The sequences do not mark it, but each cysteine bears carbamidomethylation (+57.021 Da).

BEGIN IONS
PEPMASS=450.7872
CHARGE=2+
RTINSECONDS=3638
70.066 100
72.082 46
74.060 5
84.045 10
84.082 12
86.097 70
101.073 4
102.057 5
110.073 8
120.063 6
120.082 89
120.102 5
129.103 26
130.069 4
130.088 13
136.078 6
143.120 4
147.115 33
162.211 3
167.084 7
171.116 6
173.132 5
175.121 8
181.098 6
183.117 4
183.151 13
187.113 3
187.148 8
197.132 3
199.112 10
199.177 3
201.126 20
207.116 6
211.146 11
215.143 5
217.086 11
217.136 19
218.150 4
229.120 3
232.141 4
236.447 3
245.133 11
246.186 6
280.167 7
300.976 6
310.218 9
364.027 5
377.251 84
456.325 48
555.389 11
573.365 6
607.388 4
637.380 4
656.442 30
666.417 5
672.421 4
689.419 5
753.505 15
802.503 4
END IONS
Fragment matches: 147.115 = y1 +K; 246.186 = y2 +V; 456.325 = y4 +PL; 555.389 = y5 +V; 656.442 = y6 +T; 753.505 = y7 +P; 377.251 = y7(2+); 245.133 = b2 +FP; 129.103 = y1-H2O; 130.088 = y1-NH3; 637.380 = b6-H2O; 217.136 = a2; 171.116 = internal-PT-CO; 173.132 = internal-TV-CO; 181.098 = internal-PT-H2O; 183.117 = internal-TV-H2O; 183.151 = internal-PL-CO; 197.132 = internal-VP; 199.112 = internal-PT; 201.126 = internal-TV; 211.146 = internal-PL; 310.218 = internal-VPL; 607.388 = internal-PTVPLV; 70.066 = imm P; 72.082 = imm V; 74.060 = imm T; 84.082 = imm K-NH3; 86.097 = imm L/I; 120.082 = imm F
Assignment: FPTVPLVK (confident)
Elemental formula: C45H73N9O10
Precursor mass error: +13.1 ppm
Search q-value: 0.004
Protein: UTP--glucose-1-phosphate uridylyltransferase (UGP2, Q16851)
Location: 424-431
Cleavage: one end was not made by the enzyme
Order not shown by the fragments: P5-L6

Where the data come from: Material from Homo sapiens was analysed. Conditions of this sample: strain: HK-2; material: cells. Cleaved with trypsin. Measured on Q Exactive (HCD).